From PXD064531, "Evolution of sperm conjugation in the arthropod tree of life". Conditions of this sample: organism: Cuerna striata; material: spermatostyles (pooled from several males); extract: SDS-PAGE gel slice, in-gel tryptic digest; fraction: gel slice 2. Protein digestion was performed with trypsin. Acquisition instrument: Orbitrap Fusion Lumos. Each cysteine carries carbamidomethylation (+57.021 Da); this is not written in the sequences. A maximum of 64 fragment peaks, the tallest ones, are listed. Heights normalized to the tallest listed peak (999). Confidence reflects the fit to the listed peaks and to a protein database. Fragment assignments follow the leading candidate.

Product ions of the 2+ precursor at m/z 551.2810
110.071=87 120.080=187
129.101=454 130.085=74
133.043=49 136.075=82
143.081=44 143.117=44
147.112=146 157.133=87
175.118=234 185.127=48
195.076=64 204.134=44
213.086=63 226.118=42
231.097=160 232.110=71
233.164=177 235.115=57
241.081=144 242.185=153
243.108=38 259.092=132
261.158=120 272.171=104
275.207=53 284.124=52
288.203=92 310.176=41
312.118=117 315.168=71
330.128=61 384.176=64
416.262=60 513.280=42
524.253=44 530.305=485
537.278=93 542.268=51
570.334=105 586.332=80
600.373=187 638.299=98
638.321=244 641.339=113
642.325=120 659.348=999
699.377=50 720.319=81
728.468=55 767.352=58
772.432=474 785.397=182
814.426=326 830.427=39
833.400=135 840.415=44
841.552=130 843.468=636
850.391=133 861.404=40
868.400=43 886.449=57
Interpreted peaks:
157.13 int(AL-CO)
175.12 y1
185.13 int(AL)
231.10 a2
241.08 b2-H2O
243.11 int(NQ)
259.09 b2
288.20 y2
312.12 b3-H2O
330.13 b3
416.26 y3
513.28 y4-NH3
530.31 y4
641.34 y5-H2O
642.33 y5-NH3
659.35 y5
772.43 y6
843.47 y7
Proposed peptide: EEALENQIR
Match confidence: 99%
PTMs: none
Formula: C45H76N14O18
Theoretical neutral mass: 1100.5462 Da
Precursor mass error: +1.1 ppm
Matched intensity: 47%
Cleavages seen: 7 of 8
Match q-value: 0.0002
Observed mass: 1100.547 Da
Order not fixed by the main ion series: none